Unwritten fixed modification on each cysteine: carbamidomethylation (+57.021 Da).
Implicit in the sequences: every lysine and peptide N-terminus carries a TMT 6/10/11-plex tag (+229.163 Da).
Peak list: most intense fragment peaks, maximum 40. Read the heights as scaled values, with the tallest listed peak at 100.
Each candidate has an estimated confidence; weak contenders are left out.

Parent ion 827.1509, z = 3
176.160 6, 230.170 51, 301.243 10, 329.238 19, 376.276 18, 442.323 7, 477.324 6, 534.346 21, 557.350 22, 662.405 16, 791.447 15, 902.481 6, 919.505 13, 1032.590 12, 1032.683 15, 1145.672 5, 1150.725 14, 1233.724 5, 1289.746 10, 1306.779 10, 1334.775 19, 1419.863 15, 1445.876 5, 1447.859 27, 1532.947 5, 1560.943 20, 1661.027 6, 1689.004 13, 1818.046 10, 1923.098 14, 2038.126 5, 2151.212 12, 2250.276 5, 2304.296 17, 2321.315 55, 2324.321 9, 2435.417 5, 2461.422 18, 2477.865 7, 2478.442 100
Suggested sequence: VLDTKW(diox)TLLQEQGTK
Chance of being right: 90%
Could also be: n/a
Formula: C103[13C]12H190N23[15N]3O33
Mass error: +0.3 ppm
Matched intensity: 58%
Backbone bonds with an ion: 12 of 14
Precursor neutral mass: 2478.431 Da
Marked peaks:
230.170 → intact tag
1447.859 → b8
557.350 → b3
534.346 → y3
1560.943 → b9
1334.775 → b7
329.238 → b1
376.276 → y1
662.405 → y4
791.447 → y5
1419.863 → a8
1923.098 → y12
919.505 → y6
1689.004 → b10
1032.590 → y7
2151.212 → y14
1818.046 → b11
1306.779 → a7
301.243 → a1
442.323 → b2
477.324 → y2
902.481 → y6-17
1532.947 → a9
2038.126 → y13
1233.724 → b6
1145.672 → y8

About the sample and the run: Sample origin: Homo sapiens. Sample conditions: material: esophageal biopsy; multiplexed: Barrett's esophagus, paired adjacent normal and non-Barrett's control biopsies. The peptides come from proteins digested with trypsin. Analysis was carried out on Q Exactive HF-X. The peak lists were processed by MaxQuant, which moves fragments of known charge to their 1+ m/z.